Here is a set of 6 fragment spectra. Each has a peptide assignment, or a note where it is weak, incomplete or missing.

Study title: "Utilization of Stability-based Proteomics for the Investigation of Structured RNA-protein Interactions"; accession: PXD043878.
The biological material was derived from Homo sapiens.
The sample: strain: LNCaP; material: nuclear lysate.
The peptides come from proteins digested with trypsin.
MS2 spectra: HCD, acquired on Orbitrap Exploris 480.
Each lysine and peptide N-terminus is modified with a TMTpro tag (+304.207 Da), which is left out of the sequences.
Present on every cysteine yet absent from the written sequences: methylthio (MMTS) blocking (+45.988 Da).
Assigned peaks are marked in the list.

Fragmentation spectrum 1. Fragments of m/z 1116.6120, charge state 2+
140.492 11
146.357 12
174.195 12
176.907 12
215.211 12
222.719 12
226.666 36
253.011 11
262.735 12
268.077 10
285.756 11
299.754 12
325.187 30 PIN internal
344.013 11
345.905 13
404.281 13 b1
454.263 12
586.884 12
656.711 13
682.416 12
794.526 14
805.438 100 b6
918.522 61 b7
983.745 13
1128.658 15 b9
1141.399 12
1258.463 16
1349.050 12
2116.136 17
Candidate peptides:
  VGSAADIPINISETDLSLL [60%]
  none of these [40%]
Precursor neutral mass: 2231.209 Da

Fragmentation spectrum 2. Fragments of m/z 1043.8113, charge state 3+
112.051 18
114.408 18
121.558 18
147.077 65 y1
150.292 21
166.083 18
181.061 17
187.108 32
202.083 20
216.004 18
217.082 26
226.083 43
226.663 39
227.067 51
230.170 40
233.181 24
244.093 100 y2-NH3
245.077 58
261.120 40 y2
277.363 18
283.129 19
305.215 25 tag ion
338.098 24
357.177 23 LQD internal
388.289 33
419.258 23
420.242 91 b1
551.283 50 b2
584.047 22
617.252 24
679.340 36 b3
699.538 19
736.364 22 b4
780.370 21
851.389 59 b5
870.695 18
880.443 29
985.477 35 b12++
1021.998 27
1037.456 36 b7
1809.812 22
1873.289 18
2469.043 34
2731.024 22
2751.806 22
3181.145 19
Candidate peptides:
  DMQGDGEEQNKEALQDVEDENQ [90%]
Precursor mass error: -6.9 ppm
Bond coverage: 9 of 21
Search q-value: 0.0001
Species: Homo sapiens
Precursor neutral mass: 3128.412 Da

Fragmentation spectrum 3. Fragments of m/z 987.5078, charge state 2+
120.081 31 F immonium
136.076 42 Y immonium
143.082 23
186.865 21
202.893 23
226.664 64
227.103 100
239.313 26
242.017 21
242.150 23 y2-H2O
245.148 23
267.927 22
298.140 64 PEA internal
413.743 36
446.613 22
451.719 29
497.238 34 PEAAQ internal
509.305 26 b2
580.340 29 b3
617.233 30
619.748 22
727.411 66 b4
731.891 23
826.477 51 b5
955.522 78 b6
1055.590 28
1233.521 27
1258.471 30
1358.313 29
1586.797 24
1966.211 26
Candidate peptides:
  GFAFVEYEVPEAAQL [55%]
  none of these [45%]
Precursor neutral mass: 1973.001 Da

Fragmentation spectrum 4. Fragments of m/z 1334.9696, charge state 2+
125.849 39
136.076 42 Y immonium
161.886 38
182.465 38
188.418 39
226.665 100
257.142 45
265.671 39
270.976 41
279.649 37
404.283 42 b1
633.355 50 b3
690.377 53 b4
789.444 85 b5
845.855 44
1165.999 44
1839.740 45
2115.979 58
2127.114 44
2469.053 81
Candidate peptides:
  VNDGVCDCCDGTDEYNSGVIC [60%]
  none of these [40%]
Precursor neutral mass: 2667.925 Da

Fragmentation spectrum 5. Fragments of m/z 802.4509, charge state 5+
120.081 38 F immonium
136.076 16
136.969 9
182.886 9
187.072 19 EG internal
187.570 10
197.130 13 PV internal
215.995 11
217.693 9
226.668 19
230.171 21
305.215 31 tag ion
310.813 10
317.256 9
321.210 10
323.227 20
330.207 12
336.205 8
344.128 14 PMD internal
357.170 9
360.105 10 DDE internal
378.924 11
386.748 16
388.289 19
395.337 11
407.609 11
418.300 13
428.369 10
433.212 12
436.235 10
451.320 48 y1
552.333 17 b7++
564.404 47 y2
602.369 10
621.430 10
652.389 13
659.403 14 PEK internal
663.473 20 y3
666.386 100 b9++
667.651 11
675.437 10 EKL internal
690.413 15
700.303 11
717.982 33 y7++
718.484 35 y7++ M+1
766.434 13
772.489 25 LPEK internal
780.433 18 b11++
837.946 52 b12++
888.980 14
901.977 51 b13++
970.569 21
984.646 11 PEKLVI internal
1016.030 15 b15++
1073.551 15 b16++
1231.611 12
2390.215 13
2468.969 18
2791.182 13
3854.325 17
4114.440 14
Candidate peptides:
  TFPRPVTVEPMDQLDDEEGLPEKLVIK [90%]
Precursor mass error: +1.8 ppm
Bond coverage: 11 of 26
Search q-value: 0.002
Species: Homo sapiens
Precursor neutral mass: 4007.218 Da

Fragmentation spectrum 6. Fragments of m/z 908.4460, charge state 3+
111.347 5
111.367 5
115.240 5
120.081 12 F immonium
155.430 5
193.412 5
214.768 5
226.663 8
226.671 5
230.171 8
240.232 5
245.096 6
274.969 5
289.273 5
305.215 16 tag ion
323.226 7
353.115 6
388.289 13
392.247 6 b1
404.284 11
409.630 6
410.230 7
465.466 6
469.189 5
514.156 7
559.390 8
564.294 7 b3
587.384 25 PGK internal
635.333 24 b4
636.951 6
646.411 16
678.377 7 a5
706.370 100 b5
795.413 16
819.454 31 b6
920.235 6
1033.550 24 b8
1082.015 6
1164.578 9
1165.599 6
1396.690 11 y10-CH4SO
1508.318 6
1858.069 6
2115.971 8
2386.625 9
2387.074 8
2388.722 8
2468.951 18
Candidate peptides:
  SGDAAIVDMVPGKPM[Oxidation]CVESF [75%]
  SGDAAIVDM[Oxidation]VPGKPMCVESF [15%]
The doubt is over which residue is modified.
Precursor neutral mass: 2722.316 Da